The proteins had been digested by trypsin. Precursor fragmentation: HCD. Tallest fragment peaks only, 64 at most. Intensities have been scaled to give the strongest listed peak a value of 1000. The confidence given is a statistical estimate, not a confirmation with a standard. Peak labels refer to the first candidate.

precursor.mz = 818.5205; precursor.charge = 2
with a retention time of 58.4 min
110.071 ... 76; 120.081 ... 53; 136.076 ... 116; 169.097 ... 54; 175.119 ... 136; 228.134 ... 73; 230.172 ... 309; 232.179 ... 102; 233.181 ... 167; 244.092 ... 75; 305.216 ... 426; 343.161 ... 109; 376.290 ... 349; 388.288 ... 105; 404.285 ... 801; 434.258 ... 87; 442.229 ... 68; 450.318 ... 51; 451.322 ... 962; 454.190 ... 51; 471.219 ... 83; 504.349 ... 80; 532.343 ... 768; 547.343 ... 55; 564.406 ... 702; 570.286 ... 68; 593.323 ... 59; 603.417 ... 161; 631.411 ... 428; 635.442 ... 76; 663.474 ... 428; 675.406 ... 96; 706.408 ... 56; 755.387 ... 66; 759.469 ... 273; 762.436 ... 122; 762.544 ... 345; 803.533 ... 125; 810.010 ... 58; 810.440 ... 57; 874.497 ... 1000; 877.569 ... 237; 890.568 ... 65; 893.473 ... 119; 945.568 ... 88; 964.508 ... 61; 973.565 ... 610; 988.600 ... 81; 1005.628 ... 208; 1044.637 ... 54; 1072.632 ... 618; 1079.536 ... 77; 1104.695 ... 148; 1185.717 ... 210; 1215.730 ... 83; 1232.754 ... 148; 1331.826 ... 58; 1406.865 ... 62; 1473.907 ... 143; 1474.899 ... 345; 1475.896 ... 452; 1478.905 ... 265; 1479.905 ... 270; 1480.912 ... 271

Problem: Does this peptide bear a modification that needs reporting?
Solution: Reportable modification: yes; a TMTpro tag on the N-terminus and a TMTpro tag on K9.

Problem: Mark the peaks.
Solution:
| m/z | ion |
|---|---|
| 228.134 | QV internal |
| 244.092 | QD internal |
| 305.216 | cleaved tag |
| 343.161 | VQD internal |
| 376.290 | a1 |
| 404.285 | b1 |
| 442.229 | VQDV internal |
| 451.322 | y1 |
| 471.219 | QVQD internal |
| 504.349 | a2 |
| 532.343 | b2 |
| 564.406 | y2 |
| 603.417 | a3 |
| 631.411 | b3 |
| 663.474 | y3 |
| 759.469 | b4 |
| 762.544 | y4 |
| 810.010 | p-NH3++ |
| 874.497 | b5 |
| 877.569 | y5 |
| 945.568 | a6 |
| 973.565 | b6 |
| 988.600 | y6-NH3 |
| 1005.628 | y6 |
| 1044.637 | a7 |
| 1072.632 | b7 |
| 1104.695 | y7 |
| 1185.717 | b8 |
| 1215.730 | y8-NH3 |
| 1232.754 | y8 |

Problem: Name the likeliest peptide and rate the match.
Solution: [TMTpro]-VQVQDVVLK[TMTpro] (0.99)

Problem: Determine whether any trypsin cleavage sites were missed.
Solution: No site was missed.

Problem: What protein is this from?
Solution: S1 RNA-binding domain-containing protein 1 (SRBD1, Q8N5C6), residues 10 to 18.

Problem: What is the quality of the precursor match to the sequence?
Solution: Theory gives m/z 818.5181; the error is then +2.9 ppm.